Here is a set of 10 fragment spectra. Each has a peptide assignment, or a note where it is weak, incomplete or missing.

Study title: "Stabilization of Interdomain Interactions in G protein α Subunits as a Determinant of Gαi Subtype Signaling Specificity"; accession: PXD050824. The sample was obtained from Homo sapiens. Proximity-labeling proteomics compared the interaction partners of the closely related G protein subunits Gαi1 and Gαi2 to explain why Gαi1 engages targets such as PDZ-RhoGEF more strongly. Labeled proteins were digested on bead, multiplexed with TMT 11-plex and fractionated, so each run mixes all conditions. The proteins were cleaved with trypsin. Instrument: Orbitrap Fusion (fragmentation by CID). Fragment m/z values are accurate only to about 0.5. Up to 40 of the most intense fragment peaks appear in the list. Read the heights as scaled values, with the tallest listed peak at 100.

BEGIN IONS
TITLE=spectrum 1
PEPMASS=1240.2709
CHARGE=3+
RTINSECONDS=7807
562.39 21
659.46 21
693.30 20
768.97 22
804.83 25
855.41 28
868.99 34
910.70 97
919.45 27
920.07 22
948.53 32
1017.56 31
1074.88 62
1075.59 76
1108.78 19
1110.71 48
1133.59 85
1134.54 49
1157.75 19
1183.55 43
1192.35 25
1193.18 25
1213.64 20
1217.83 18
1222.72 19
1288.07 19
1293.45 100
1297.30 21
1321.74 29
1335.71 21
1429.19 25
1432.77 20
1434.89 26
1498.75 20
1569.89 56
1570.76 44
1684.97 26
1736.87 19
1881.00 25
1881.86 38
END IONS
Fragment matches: 562.39 is y3 +GEK[TMT6plex], 693.30 is y4 +M, 948.53 is y7 +AAL, 1133.59 is y9 +GQ, 1335.71 is y11 +SN[Deamidated], 1498.75 is y12 +Y, 1569.89 is y13 +A, 1684.97 is y14 +D, 1881.00 is y16 +PV, 659.46 is b4, 855.41 is b6 +PV, 1183.55 is b10, 768.97 is b13++ +HSE, 804.83 is b14++ +A, 1736.87 is b15 +E, 868.99 is b15++, 919.45 is b16++ +T, 1017.56 is b18++ +PV, 1074.88 is b19++ +D, 1110.71 is b20++ +A, 1192.35 is b21++ +Y, 1293.45 is b23++ +SN[Deamidated], 1321.74 is b24++ +G, 910.70 is b16-H2O++, 1288.07 is y23-NH3++ or y23-H2O++, 1134.54 is y9 13C, 1570.76 is y13 13C
Proposed peptide: [TMT6plex]-EEGNPVASLGHSEAETPVDAYSN[Deamidated]GQAALMGEK[TMT6plex] isolated at M+1 - high, 90%
Species: Homo sapiens

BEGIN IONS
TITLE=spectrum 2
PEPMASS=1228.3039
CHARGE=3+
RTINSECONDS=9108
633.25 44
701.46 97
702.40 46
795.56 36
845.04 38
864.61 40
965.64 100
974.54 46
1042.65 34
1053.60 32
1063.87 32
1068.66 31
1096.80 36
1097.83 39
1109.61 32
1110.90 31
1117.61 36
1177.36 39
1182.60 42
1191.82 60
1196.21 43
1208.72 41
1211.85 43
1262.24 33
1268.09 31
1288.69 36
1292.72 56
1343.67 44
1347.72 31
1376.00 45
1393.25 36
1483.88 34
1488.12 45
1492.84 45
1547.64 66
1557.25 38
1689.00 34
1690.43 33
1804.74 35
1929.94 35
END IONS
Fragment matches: 701.46 is y4, 864.61 is y5 +Y, 1208.72 is y8 +NTE, 1689.00 is b15, 845.04 is b15++, 1929.94 is b17 +QI, 965.64 is b17++, 702.40 is y4 13C
Proposed peptide: [TMT6plex]-AFAGDIAN[Deamidated]QLATDAVQILGGNGFNTEYPVEK[TMT6plex] - very low, 25%; [TMT6plex]-AFAGDIANQ[Deamidated]LATDAVQILGGNGFNTEYPVEK[TMT6plex] - very low, 15%; [TMT6plex]-AFAGDIANQLATDAVQILGGN[Deamidated]GFNTEYPVEK[TMT6plex] - very low, 5%

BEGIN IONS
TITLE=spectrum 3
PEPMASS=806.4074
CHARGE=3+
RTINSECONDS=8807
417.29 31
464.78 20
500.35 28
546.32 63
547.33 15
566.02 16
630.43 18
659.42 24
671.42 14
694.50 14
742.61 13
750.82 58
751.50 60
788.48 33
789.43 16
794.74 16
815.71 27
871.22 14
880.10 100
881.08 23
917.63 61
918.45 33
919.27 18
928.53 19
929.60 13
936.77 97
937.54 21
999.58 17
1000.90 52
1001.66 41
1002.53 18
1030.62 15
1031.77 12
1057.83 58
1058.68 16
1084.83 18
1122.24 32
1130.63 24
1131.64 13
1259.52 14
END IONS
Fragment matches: 417.29 is y3 +LER, 546.32 is y4 +E, 659.42 is y5 +L, 788.48 is y6 +Q[Deamidated], 917.63 is y7 +E, 1030.62 is y8 +L, 671.42 is b4, 928.53 is b6 +QE, 464.78 is b6++, 999.58 is b7 +A, 500.35 is b7++, 1130.63 is b8 +M, 566.02 is b8++, 1259.52 is b9 +E, 630.43 is b9++, 694.50 is b10++ +Q, 750.82 is b11++ +L, 815.71 is b12++ +E, 880.10 is b13++ +Q[Deamidated], 936.77 is b14++ +L, 1000.90 is b15++ +E, 1057.83 is b16++ +L, 1122.24 is b17++ +E, 871.22 is b13-H2O++, 547.33 is y4 13C, 789.43 is y6 13C, 918.45 is y7 13C, 929.60 is b6 13C, 1031.77 is y8 13C, 1131.64 is b8 13C
Proposed peptide: [TMT6plex]-EQALQEAMEQLEQ[Deamidated]LELER - very high, 99%
Precursor mass error: +0.4 ppm | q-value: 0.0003 | Species: Homo sapiens

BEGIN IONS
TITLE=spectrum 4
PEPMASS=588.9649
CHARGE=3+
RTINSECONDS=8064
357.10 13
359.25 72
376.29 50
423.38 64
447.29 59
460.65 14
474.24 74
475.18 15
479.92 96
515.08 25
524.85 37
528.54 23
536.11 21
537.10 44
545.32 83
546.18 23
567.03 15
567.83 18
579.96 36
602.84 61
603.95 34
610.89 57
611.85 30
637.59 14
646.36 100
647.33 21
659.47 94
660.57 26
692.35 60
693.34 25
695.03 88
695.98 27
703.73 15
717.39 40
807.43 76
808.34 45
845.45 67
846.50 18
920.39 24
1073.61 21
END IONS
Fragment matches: 359.25 is y3 +PSR, 474.24 is y4 +D, 545.32 is y5 +A, 692.35 is y6 +F, 807.43 is y7 +D, 920.39 is y8 +I, 460.65 is y8++, 524.85 is y9++ +Q, 717.39 is b5, 845.45 is b6 +Q, 479.92 is b7++ +I, 1073.61 is b8 +D, 537.10 is b8++, 610.89 is b9++ +F, 646.36 is b10++ +A, 703.73 is b11++ +D, 528.54 is b8-H2O++, 637.59 is b10-H2O++, 695.03 is b11-H2O++, 475.18 is y4 13C, 546.18 is y5 13C, 693.34 is y6 13C, 808.34 is y7 13C, 846.50 is b6 13C
Proposed peptide: [TMT6plex]-AMGN[Deamidated]LQIDFADPSR - high, 90%
Precursor mass error: +0.8 ppm | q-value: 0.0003 | Species: Homo sapiens

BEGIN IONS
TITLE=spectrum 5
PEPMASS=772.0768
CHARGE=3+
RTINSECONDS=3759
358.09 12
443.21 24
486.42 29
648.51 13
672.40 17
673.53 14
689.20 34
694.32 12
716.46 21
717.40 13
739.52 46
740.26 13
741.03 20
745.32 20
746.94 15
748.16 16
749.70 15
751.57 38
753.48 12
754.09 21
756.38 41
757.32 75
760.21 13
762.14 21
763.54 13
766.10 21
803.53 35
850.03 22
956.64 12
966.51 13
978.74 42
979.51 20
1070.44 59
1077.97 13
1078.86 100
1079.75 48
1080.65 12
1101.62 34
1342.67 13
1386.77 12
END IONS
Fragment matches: 486.42 is y8++, 850.03 is y15++, 978.74 is y18++ +GSI, 358.09 is b1 +[TMT6plex]-Q, 716.46 is b5, 803.53 is b6 +S, 1342.67 is b11, 1070.44 is b18++, 746.94 is y13-H2O++, 756.38 is y6 or y13++, 766.10 is parent-H2O+++
Proposed peptide: [TMT6plex]-QGSITSPQANEQSVTPQRR isolated at M+1 - low, 60%

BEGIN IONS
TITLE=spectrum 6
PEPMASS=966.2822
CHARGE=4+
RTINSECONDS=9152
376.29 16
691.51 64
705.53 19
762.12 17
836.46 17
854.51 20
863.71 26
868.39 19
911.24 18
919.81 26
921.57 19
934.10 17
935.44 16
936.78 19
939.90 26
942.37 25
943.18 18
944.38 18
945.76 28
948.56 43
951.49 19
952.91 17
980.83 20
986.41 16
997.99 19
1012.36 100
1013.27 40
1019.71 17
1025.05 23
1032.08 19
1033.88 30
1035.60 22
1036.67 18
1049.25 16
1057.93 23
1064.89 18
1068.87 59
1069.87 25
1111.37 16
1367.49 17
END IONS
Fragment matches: 376.29 is y1 +K[TMT6plex], 691.51 is y4 +PSM, 854.51 is y5 +Y, 863.71 is y13++, 1033.88 is y16++ +NII, 762.12 is b12++, 1012.36 is b16++, 1068.87 is b17++ +I, 836.46 is y5-H2O, 951.49 is y6-H2O
Proposed peptide: [TMT6plex]-ALEAPSIQIQELC[Carbamidomethyl]LNIIPTFANLIDYPSMK[TMT6plex] isolated at M+1 - low, 60%

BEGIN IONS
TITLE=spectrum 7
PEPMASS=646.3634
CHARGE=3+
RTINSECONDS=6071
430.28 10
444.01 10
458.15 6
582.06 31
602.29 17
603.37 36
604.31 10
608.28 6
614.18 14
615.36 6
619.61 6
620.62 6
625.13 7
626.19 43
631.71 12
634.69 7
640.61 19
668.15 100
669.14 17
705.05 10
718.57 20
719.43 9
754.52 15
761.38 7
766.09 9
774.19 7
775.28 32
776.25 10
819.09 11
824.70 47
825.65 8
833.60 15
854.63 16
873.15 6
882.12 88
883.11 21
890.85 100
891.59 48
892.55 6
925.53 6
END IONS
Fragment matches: 603.37 is y5, 705.05 is y10++, 754.52 is y11++ +V, 819.09 is y12++ +E, 430.28 is b2 +[TMT6plex]-AE, 582.06 is b6++, 668.15 is b8++ +GD, 824.70 is b11++ +TLV, 882.12 is b12++ +N[Deamidated], 766.09 is b10-H2O++, 873.15 is b12-H2O++, 444.01 is b4++ or y8-H2O++, 718.57 is b9++ or y6, 775.28 is y7 or b10++, 640.61 is parent-H2O+++, 604.31 is y5 13C
Proposed peptide: [TMT6plex]-AEVK[TMT6plex]FEGDTLVN[Deamidated]R - high, 90%
Precursor mass error: +0.6 ppm | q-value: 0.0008 | Species: Aequorea victoria

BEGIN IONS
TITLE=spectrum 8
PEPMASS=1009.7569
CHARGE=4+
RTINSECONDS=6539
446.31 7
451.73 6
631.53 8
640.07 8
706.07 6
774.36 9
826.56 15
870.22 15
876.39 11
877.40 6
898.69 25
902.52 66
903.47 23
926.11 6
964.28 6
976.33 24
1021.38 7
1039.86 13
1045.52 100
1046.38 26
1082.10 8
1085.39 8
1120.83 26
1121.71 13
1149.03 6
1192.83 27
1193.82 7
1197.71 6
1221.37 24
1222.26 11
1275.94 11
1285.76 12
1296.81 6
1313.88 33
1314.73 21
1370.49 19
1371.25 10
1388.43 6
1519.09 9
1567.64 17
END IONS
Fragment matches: 964.28 is y19++, 1021.38 is y20++ +N, 1085.39 is y21++ +Q, 1192.83 is y24++ +GSA, 1221.37 is y25++ +G, 1313.88 is y27++ +GQ, 876.39 is y27+++, 1370.49 is y28++ +L, 1519.09 is y31++ +PSI, 1567.64 is y32++ +P, 1045.52 is y32+++, 774.36 is b6, 902.52 is b7 +Q, 451.73 is b7++, 1296.81 is b11, 826.56 is b15++, 1149.03 is b22++, 1275.94 is b24++ +PR, 1388.43 is b27++ +PGA, 870.22 is y17++ or y27-H2O+++, 898.69 is y18++ or b17++, 1120.83 is y22++ or b21++, 903.47 is b7 13C
Proposed peptide: [TMT6plex]-SQASGNQPPSILGQGGSAQNMGPRPGAPSQGLFGQPSSR isolated at M+1 - very low, 35%; [TMT6plex]-SQASGNQPPSILGQGGSAQN[Deamidated]MGPRPGAPSQGLFGQPSSR - very low, 20%; [TMT6plex]-SQASGNQPPSILGQGGSAQNMGPRPGAPSQ[Deamidated]GLFGQPSSR - very low, 15%; [TMT6plex]-SQASGNQPPSILGQGGSAQNMGPRPGAPSQGLFGQ[Deamidated]PSSR - very low, 10%
Species: Homo sapiens

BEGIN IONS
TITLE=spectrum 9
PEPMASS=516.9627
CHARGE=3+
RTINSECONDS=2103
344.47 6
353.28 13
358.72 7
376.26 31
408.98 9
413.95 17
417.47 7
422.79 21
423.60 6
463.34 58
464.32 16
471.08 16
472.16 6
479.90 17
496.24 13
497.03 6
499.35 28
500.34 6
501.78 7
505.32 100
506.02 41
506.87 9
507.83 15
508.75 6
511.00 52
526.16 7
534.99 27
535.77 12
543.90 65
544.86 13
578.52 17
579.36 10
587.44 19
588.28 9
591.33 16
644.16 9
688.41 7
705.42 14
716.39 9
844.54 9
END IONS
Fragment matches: 376.26 is y1 +K[TMT6plex], 463.34 is y2 +S, 591.33 is y3 +Q, 705.42 is y4 +N, 353.28 is y4++, 417.47 is y5++ +Q, 496.24 is y7++ +GT, 716.39 is b5, 358.72 is b5++, 844.54 is b6 +Q, 422.79 is b6++, 479.90 is b7++ +N, 543.90 is b8++ +Q, 688.41 is y4-NH3, 413.95 is b6-H2O++, 534.99 is b8-H2O++, 578.52 is b9-H2O++, 587.44 is b9++ or y9-H2O++, 511.00 is parent-H2O+++, 464.32 is y2 13C
Proposed peptide: K[TMT6plex]AEGTQNQSK[TMT6plex] - low, 55%; [TMT6plex]-KAEGTQNQSK[TMT6plex] - very low, 35%
Species: Homo sapiens

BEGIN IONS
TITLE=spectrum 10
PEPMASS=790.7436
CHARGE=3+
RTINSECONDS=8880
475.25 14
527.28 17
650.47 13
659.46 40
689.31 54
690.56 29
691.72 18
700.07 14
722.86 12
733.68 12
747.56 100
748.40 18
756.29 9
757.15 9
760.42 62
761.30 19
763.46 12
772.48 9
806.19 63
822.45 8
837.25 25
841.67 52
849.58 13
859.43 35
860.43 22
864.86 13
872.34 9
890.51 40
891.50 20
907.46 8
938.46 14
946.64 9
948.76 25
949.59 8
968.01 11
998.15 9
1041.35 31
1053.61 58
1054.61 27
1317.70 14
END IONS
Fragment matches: 475.25 is y4, 689.31 is y6 +DV, 760.42 is y7 +A, 859.43 is y8 +V, 1317.70 is y12, 659.46 is y12++, 890.51 is b6, 1053.61 is b7 +Y, 700.07 is b10++ +PFT, 756.29 is b11++ +L, 806.19 is b12++ +V, 841.67 is b13++ +A, 948.76 is b15++ +DV, 1041.35 is b17++ +NA, 650.47 is y12-H2O++, 747.56 is b11-H2O++, 763.46 is a5, 761.30 is y7 13C, 860.43 is y8 13C, 891.50 is b6 13C, 1054.61 is b7 13C
Proposed peptide: [TMT6plex]-N[Deamidated]GFLEVYPFTLVADVNADR - high, 85%
Precursor mass error: -0.7 ppm | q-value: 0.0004 | Species: Homo sapiens